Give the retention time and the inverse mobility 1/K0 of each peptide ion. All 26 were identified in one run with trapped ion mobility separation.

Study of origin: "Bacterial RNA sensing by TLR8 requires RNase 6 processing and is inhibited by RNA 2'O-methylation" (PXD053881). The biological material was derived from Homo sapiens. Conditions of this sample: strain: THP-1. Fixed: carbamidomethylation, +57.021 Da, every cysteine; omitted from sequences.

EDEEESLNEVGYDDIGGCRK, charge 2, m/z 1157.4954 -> 1/K0 1.211, RT 46.7 min
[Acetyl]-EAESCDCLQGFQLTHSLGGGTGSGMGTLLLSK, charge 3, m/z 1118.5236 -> 1/K0 1.091, RT 83.6 min
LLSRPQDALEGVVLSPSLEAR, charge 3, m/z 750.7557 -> 1/K0 0.915, RT 75.0 min
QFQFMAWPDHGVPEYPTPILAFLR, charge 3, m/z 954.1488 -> 1/K0 1.008, RT 93.2 min
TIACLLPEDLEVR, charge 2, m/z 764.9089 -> 1/K0 1.022, RT 76.5 min
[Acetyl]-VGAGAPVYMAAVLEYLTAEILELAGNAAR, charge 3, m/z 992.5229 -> 1/K0 1.241, RT 96.2 min
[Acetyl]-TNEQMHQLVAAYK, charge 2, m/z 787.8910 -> 1/K0 1.031, RT 42.5 min
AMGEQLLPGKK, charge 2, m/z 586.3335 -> 1/K0 0.919, RT 24.4 min
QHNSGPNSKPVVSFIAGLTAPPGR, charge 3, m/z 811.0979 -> 1/K0 0.931, RT 67.8 min
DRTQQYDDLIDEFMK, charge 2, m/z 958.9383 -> 1/K0 1.127, RT 81.8 min
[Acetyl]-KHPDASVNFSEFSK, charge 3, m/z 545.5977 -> 1/K0 0.771, RT 40.2 min
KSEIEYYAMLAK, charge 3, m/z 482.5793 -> 1/K0 0.760, RT 52.8 min
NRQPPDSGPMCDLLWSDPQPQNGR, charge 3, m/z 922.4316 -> 1/K0 0.965, RT 65.5 min
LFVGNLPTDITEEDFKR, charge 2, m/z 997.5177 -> 1/K0 1.165, RT 73.5 min
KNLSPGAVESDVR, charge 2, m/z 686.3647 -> 1/K0 0.959, RT 21.1 min
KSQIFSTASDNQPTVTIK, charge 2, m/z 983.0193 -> 1/K0 1.153, RT 41.7 min
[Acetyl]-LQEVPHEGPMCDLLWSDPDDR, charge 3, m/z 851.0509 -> 1/K0 0.930, RT 80.3 min
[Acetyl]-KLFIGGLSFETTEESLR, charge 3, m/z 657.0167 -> 1/K0 0.901, RT 75.6 min
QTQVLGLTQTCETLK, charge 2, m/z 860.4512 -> 1/K0 1.075, RT 53.1 min
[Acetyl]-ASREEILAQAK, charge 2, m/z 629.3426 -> 1/K0 0.946, RT 17.7 min
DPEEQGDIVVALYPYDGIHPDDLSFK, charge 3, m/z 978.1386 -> 1/K0 1.019, RT 86.4 min
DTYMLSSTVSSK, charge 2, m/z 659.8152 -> 1/K0 0.971, RT 38.5 min
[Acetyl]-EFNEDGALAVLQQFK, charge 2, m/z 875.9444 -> 1/K0 1.160, RT 90.8 min
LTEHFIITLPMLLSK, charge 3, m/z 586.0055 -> 1/K0 0.880, RT 87.2 min
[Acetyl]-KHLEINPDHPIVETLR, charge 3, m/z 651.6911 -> 1/K0 0.909, RT 48.3 min
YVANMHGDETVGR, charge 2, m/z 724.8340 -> 1/K0 0.958, RT 14.3 min